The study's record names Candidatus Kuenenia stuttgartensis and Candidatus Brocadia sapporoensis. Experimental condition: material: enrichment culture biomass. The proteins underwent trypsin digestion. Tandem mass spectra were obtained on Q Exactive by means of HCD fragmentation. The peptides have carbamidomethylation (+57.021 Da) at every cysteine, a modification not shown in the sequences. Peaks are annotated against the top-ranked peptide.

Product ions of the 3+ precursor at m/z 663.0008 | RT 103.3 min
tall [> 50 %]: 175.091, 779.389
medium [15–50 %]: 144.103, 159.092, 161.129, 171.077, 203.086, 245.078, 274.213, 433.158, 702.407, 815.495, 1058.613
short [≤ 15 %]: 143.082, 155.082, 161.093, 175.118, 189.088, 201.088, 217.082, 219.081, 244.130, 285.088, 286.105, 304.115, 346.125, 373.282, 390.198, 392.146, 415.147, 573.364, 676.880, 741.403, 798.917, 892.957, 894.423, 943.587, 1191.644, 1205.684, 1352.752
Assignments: none
Assignment: none found